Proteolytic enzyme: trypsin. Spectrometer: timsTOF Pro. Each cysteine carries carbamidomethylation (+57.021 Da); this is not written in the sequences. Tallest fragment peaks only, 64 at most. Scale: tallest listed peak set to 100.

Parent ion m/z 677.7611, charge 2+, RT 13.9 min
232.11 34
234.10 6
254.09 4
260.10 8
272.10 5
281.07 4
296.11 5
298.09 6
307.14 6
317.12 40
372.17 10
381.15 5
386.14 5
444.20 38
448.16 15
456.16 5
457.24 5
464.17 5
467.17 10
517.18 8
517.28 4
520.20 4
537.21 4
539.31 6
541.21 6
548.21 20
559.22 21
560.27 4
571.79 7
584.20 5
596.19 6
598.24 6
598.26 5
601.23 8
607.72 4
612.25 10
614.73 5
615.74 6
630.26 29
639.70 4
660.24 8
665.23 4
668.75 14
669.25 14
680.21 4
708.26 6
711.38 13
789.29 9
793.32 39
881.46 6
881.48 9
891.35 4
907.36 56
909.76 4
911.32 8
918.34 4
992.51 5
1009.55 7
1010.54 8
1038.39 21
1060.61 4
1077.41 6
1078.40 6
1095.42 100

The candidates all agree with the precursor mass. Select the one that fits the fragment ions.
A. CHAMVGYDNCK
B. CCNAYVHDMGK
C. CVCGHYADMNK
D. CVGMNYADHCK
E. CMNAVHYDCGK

D; CVGMNYADHCK. Matched b and y ions per candidate: 2 for A, 0 for B, 3 for C, 13 for D and 0 for E.

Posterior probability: 99%
Marked peaks: 232.11: a2 | 260.10: b2 | 298.09: int(HC) | 307.14: y2 | 317.12: b3 | 444.20: y3 | 448.16: b4 | 464.17: int(NYAD) | 541.21: y4-H2O | 548.21: y9++ | 559.22: y4 | 596.19: b10-NH3++ | 612.25: y5-H2O | 630.26: y5 | 668.75: parent-H2O++ | 669.25: parent-NH3++ | 793.32: y6 | 907.36: y7 | 911.32: b8 | 1038.39: y8 | 1077.41: y9-H2O | 1078.40: y9-NH3 | 1095.42: y9